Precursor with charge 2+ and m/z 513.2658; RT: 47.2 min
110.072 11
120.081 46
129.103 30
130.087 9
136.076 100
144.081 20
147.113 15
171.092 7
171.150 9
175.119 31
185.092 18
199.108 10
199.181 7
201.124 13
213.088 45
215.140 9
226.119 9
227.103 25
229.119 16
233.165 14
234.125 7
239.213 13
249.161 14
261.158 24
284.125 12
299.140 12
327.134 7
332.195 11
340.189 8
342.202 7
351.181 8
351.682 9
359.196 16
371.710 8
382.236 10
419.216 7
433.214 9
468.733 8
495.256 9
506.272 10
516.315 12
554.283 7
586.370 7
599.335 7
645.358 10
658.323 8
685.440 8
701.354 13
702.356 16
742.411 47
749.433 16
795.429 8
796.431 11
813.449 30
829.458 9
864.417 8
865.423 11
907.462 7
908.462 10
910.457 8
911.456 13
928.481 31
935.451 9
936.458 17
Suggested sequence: PDAPELVER, probability 0.99
Chemical formula: C44H72N12O16 | Theoretical neutral mass: 1024.5189 Da | Precursor mass error: -1.8 ppm | Explained intensity: 29% | Neutral mass: 1024.517 Da | Specificity: one end was not made by the enzyme
Fragment assignments: [(175.119, "y1"), (185.092, "a2"), (213.088, "b2"), (284.125, "b3"), (340.189, "internal-PEL"), (342.202, "internal-ELV"), (371.710, "y6++"), (516.315, "y4"), (645.358, "y5"), (742.411, "y6"), (813.449, "y7"), (910.457, "y8-H2O"), (911.456, "y8-NH3"), (928.481, "y8")]

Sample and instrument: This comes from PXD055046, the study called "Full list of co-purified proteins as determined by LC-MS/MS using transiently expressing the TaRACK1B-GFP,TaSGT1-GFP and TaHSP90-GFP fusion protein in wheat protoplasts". Species: Triticum aestivum. Experimental condition: material: protoplasts; genotype: transient expression of TaSGT1-GFP; treatment: bait TaSGT1-GFP; time: 16 h after transfection; extract: immunoprecipitation eluate. The enzyme used for digestion was trypsin. The technique used to fragment the peptides was HCD.